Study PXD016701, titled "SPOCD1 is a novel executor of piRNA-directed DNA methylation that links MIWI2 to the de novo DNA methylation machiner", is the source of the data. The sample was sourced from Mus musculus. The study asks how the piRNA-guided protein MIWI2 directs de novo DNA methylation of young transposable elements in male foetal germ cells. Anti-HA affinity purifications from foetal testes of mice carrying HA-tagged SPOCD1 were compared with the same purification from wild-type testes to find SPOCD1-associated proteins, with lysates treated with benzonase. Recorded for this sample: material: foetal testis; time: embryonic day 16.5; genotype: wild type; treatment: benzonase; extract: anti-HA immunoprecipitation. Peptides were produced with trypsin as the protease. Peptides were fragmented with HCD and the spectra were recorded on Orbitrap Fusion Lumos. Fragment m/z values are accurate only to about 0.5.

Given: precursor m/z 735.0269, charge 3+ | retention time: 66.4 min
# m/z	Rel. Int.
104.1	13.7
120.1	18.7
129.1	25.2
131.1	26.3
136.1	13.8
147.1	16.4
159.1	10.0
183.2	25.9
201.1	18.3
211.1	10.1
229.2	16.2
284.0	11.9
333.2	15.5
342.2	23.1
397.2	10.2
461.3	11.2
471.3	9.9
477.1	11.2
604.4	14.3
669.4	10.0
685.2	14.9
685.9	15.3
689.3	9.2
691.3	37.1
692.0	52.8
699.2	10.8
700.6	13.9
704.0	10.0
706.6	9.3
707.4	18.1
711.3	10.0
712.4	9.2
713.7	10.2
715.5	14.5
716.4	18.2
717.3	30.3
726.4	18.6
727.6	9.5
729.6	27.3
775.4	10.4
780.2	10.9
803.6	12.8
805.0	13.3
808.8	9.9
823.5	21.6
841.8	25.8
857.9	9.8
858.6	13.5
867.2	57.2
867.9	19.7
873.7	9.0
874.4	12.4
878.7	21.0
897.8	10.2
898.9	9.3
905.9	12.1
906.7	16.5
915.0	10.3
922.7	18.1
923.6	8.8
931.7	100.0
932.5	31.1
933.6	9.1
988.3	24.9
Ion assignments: 931.7: y16^2, 867.2: y15^2, 691.3: y18^3, 129.1: y1-H2O, 988.3: y17^2, 342.2: b3, 823.5: y14^2, 120.1: Imm-F, 201.1: a2, 147.1: y1, 229.2: b2, 333.2: y3, 715.5: y12^2, 104.1: Imm-M, 461.3: y4, 780.2: y13^2, 211.1: b2-H2O, 471.3: b4, 689.3: y6
ID: MPIESSENPERPFLDKADK
Match probability: 0.99
Modified residues: none | Precursor error: -1.7 ppm | Matched intensity: 39% | Bonds covered: 11 of 18 | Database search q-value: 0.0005 | Source protein: Cyclin-T1 (Ccnt1, Q9QWV9) | Position in protein: 438-456 | Organism: Mus musculus | Observed mass: 2202.059 Da | Order taken from the database: N8-F13, L14-D15, A17-D18